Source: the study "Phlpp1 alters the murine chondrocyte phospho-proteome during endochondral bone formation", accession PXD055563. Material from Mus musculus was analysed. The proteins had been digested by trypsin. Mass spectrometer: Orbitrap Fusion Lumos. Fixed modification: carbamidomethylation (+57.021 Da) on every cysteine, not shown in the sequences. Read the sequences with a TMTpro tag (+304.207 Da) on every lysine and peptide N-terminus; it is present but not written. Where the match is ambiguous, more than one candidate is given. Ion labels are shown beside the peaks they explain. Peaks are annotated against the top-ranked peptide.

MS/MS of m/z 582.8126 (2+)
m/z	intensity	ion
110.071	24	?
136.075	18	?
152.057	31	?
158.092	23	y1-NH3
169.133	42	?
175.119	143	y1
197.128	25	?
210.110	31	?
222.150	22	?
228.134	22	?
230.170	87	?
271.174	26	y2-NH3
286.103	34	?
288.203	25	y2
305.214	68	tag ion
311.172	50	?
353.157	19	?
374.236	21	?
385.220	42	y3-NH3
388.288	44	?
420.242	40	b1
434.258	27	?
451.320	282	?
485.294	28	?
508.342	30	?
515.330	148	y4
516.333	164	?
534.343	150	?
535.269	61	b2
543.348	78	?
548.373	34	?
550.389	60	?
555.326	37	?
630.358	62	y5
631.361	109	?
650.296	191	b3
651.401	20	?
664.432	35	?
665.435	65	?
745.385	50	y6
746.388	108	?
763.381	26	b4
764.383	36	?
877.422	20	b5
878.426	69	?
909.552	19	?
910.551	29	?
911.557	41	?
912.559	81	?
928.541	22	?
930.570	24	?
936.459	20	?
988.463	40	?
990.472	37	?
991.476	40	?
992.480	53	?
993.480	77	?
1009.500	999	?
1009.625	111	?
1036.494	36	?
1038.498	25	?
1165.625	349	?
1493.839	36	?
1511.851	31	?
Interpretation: DDDLNLR - very high, 99%
Error: -0.1 ppm
Backbone bonds with an ion: 6 of 6
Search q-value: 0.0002
From protein: Collagen alpha-2(VI) chain (Col6a2, Q02788)
Location: 754-760
Precursor neutral mass: 1163.611 Da
Order not fixed by the main ion series: none